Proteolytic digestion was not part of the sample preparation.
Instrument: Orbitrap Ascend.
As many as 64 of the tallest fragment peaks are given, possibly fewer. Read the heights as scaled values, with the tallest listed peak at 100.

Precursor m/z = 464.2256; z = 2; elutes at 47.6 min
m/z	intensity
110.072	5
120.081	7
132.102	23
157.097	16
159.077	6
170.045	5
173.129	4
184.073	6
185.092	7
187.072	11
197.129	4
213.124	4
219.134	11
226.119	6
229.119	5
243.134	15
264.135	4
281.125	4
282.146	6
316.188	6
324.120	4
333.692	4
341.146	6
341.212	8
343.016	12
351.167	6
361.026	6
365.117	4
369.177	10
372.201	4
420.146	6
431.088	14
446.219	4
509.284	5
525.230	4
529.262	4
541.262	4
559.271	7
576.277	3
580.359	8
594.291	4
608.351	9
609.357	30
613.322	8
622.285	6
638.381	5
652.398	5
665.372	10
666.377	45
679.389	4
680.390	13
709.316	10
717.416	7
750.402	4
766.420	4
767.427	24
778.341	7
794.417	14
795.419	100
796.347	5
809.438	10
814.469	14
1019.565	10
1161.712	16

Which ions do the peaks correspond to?
- 132.102: y1 +L
- 219.134: y2 +S
- 559.271: y5 +PQD
- 185.092: b2 +SP
- 282.146: b3 +P
- 369.177: b4 +S
- 594.291: b6 +PQ
- 709.316: b7 +D
- 796.347: b8 +S
- 541.262: y5-H2O
- 264.135: b3-H2O
- 351.167: b4-H2O
- 576.277: b6-H2O
- 778.341: b8-H2O
- 157.097: a2

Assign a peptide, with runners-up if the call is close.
{"SPPSPQDSL": "99%"}
Probably co-isolated: RPPASVGEL (2+), giving b5 509.284, b6 608.351, b7 665.372, b8 794.417